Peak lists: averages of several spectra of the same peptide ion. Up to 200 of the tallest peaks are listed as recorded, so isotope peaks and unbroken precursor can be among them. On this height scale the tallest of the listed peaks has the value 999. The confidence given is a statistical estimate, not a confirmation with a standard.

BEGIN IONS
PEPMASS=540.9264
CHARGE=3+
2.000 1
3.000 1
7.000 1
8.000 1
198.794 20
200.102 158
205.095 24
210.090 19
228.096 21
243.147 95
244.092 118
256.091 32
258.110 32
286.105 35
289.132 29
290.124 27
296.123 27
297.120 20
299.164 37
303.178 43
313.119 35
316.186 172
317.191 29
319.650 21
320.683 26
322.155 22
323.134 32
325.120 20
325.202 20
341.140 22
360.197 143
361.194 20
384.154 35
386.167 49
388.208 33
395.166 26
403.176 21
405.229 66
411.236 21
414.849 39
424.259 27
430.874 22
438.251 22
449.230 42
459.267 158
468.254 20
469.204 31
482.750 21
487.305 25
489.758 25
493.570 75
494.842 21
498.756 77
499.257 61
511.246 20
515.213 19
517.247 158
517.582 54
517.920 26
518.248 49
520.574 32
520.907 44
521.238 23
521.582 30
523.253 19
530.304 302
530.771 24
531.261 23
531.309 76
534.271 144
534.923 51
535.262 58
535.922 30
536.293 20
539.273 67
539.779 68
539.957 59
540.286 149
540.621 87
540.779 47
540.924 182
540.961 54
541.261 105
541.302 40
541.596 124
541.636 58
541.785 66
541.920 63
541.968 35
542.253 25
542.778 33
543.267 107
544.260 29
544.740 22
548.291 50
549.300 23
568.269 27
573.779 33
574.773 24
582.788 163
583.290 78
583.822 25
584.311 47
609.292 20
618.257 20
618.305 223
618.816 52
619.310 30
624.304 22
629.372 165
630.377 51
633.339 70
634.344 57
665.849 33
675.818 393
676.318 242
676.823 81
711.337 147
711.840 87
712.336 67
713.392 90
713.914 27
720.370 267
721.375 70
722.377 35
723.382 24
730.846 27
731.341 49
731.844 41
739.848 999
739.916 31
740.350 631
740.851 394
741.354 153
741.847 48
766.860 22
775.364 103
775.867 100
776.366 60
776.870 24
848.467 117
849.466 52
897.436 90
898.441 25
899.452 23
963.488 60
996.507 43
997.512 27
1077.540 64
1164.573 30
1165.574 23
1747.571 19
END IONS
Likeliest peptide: AAGADASNDKSVEVMR
Match confidence: 0.99
Modifications: none
Molecular formula: C64H109N21O26S
Source protein: Ferredoxin-thioredoxin reductase catalytic chain, chloroplastic (FTRC, P41347)
Taxon: Zea mays
Order taken from the database: V14-R16
What each peak is: 200.10 (b3); 244.09 (internal GAD); 258.11 (internal ADA); 289.13 (y2-NH3); 386.17 (b5); 405.23 (y3); 493.57 (y14(3+)); 517.25 (y4-NH3); 518.25 (y4-NH3 isotope); 534.27 (y4); 534.92 (p-H2O(3+)); 535.26 (p-H2O(3+) isotope); 539.27 (y9(2+)); 539.78 (y9(2+) isotope); 540.92 (p(3+)); 541.26 (p(3+) isotope); 541.60 (p(3+) 2nd isotope); 544.26 (b12(2+)); 573.78 (y10-H2O(2+)); 582.79 (y10(2+)); 583.29 (y10(2+) isotope); 609.29 (y11-H2O(2+)); 618.31 (y11(2+)); 618.82 (y11(2+) isotope); 619.31 (y11(2+) 2nd isotope); 633.34 (y5); 634.34 (y5 isotope); 675.82 (y12(2+)); 676.32 (y12(2+) isotope); 676.82 (y12(2+) 2nd isotope); 711.34 (y13(2+)); 711.84 (y13(2+) isotope); 712.34 (y13(2+) 2nd isotope); 720.37 (y6); 721.38 (y6 isotope); 722.38 (y6 2nd isotope); 723.38 (y6 3rd isotope); 730.85 (y14-H2O(2+)); 731.34 (y14-NH3(2+)); 731.84 (y14-NH3(2+) isotope); 739.85 (y14(2+)); 740.35 (y14(2+) isotope); 740.85 (y14(2+) 2nd isotope); 741.35 (y14(2+) 3rd isotope); 766.86 (y15-NH3(2+)); 775.36 (y15(2+)); 775.87 (y15(2+) isotope); 776.37 (y15(2+) 2nd isotope); 776.87 (y15(2+) 3rd isotope); 848.47 (y7); 849.47 (y7 isotope); 963.49 (y8); 1077.54 (y9); 1164.57 (y10); 1165.57 (y10 isotope)

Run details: Taxonomy: Zea mays. Fragmentation used: CID.